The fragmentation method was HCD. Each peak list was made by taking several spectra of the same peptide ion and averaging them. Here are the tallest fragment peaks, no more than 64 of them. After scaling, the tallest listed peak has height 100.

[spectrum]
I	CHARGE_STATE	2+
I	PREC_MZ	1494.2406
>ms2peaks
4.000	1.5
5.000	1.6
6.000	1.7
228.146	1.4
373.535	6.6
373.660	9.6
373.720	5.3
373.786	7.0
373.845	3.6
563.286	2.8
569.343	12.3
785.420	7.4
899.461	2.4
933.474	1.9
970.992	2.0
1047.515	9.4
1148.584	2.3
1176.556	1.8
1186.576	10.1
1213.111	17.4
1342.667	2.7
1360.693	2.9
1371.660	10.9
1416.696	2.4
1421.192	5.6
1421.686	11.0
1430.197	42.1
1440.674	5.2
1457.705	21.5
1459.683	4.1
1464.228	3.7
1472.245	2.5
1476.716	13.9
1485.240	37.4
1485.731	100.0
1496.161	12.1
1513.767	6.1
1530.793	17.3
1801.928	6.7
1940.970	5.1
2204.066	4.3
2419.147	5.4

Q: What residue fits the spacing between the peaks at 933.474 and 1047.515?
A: That is a gap of 114.041, so it matches asparagine (N) (residue mass 114.043).

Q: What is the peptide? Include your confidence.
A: RAVIESENSAERDQLLENLQEGMEVK
Confidence in the match: firm, 99%

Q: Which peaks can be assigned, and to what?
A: 228.146: b_2 | 563.286: y_5 | 569.343: b_5 | 785.420: b_7 | 899.461: b_8 | 933.474: y_8 | 970.992: b_17(2+) | 1047.515: y_9 | 1148.584: b_20(2+) | 1176.556: y_10 | 1186.576: b_11 | 1213.111: b_21(2+) | 1342.667: b_12 | 1371.660: b_24(2+) | 1421.192: b_25(2+) | 1421.686: b_25(2+) M+1 | 1440.674: b_13-NH3 | 1457.705: b_13 | 1485.240: p-H2O(2+) | 1485.731: p-NH3(2+) | 1513.767: y_13-NH3 | 1530.793: y_13 | 1801.928: y_15 | 1940.970: b_17 | 2419.147: y_21

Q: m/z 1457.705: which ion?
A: The peak at m/z 1457.705 is b_13: the first 13 residues (RAVIESENSAERD), charge 1+.